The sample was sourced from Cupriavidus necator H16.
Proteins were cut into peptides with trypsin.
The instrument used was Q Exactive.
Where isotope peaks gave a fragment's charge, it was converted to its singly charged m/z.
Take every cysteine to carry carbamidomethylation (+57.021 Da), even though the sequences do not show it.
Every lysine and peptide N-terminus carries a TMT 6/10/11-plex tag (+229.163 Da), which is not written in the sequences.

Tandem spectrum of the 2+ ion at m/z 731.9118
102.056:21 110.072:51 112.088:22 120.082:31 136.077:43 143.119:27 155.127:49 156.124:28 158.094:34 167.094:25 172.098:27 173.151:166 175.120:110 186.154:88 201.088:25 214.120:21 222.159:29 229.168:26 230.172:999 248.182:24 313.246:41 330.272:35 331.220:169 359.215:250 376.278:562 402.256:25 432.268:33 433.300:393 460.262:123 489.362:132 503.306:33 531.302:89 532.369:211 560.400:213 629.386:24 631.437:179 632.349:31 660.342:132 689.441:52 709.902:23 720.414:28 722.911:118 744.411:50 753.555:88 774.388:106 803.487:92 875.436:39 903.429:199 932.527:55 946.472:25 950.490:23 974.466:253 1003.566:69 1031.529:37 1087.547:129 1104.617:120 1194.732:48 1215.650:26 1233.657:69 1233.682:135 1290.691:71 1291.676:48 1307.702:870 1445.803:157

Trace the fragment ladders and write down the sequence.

The precursor at m/z 731.9118 with charge 2+ has a neutral mass of 1461.809 Da.

With water plus a proton (19.018) as the starting point, the y ladder from the C-terminus reads:
y1 376.278: +357.260 = K(+229.16)
y2 489.362: +113.084 = L/I
y3 560.400: +71.038 = A
y4 689.441: +129.041 = E
y5 803.487: +114.046 = N
y6 932.527: +129.040 = E
y7 1003.566: +71.039 = A
y8 1104.617: +101.051 = T
The whole peptide (MH+) lies 358.20 above the last y ion, matching E with the terminal +229.16

b series, N-terminal end first, starting from the mass of a proton (1.007):
b1 359.215: +358.208 = E with the terminal +229.16
b2 460.262: +101.047 = T
b3 531.302: +71.040 = A
b4 660.342: +129.040 = E
b5 774.388: +114.046 = N
b6 903.429: +129.041 = E
b7 974.466: +71.037 = A
b8 1087.547: +113.081 = L/I
From the final b ion to the whole peptide (MH+ minus water): 357.26 = K(+229.16)

Match = ETAENEAIK, mass (calc.) = 1461.808 Da. The ladders do not distinguish L from I.

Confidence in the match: secure
Annotation: {"102.056": "E immonium", "230.172": "tag ion", "331.220": "a1", "359.215": "b1", "376.278": "y1", "432.268": "a2", "460.262": "b2", "489.362": "y2", "503.306": "a3", "531.302": "b3", "560.400": "y3", "632.349": "a4", "660.342": "b4", "689.441": "y4", "722.911": "parent-H2O(2+)", "774.388": "b5", "803.487": "y5", "875.436": "a6", "903.429": "b6", "932.527": "y6", "946.472": "a7", "974.466": "b7", "1003.566": "y7", "1087.547": "b8", "1104.617": "y8"}